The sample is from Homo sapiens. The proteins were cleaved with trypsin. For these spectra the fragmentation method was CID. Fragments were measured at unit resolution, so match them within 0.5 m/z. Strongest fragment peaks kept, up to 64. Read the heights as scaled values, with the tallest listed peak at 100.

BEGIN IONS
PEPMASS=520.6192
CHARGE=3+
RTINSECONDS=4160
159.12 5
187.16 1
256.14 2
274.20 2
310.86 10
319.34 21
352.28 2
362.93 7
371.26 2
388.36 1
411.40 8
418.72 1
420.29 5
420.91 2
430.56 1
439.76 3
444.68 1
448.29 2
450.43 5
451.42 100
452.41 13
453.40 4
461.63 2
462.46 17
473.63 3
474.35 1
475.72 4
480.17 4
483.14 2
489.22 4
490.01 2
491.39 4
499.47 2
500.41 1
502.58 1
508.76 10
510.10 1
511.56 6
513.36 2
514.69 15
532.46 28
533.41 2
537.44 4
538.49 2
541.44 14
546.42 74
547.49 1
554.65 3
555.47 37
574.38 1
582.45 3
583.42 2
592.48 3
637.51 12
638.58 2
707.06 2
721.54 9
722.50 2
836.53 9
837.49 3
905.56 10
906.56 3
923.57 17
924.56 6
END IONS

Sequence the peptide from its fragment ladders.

Charge 3+ and m/z 520.6192 put the neutral mass of the precursor at 1558.836 Da.

b ladder, starting at 1.007 for a proton, read from the N-terminus:
b1 491.39: +490.38 = W with the terminal +304.21
b2 592.48: +101.09 = T
b3 721.54: +129.06 = E
b4 836.53: +114.99 = D
b5 923.57: +87.04 = S
Between the last b ion and the whole peptide (MH+ - H2O): 618.26 = possibly K(+304.21) + W

Sequence with mass gaps: [+304.2071]-WTEDS<618.26>.

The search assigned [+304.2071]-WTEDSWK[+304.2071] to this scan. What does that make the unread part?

618.26 Da is WK[+304.2071], whose residues add up to 618.381.
The whole peptide comes to 1558.828 Da, against 1558.836 measured.

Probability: 99%
Fragment assignments: 451.42: y1 | 546.42: b6-H2O²⁺ | 555.47: b6²⁺ | 319.34: y2²⁺ | 462.46: b5²⁺ | 923.57: b5 | 514.69: prec-H2O³⁺ | 452.41: y1 M+1 | 637.51: y2 | 905.56: b5-H2O | 721.54: b3 | 836.53: b4 | 411.40: y4-H2O²⁺ | 362.93: y3²⁺ | 924.56: b5 M+1 | 159.12: immonium W | 420.29: y4²⁺ | 491.39: b1 | 906.56: b5-H2O M+1 | 592.48: b2 | 837.49: b4 M+1 | 722.50: b3 M+1 | 638.58: y2 M+1